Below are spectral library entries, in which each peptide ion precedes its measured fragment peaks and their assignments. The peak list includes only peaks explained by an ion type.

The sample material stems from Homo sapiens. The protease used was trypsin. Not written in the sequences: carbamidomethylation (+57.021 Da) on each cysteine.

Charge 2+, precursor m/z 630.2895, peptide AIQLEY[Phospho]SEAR
[313.191]=925 b3; [375.199]=651 y3; [408.650]=623 y6-H2O²⁺; [462.230]=1493 y4; [474.194]=811 y7²⁺; [687.243]=177 y5-H2O; [705.262]=5498 y5; [816.290]=656 y6-H2O; [834.304]=7046 y6; [947.386]=10000 y7;
[1057.432]=407 y8-H2O; [1058.421]=4263 y8-NH3; [1075.446]=3228 y8; [1085.445]=188 b9
ID confidence: very high

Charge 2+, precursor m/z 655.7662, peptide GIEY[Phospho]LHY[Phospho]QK
[275.170]=162 y2; [518.201]=186 y3; [543.182]=212 b4; [570.714]=1049 y7²⁺; [638.249]=156 b5-H2O; [646.760]=486 p-H2O²⁺; [751.317]=142 y5-NH3; [765.333]=315 a6; [768.344]=184 y5; [793.324]=166 b6;
[994.338]=162 y6-NH3; [1011.369]=422 y6; [1036.374]=147 b7; [1122.411]=1642 y7-H2O; [1140.422]=841 y7; [1253.500]=729 y8; [1310.525]=10000 p
ID confidence: very high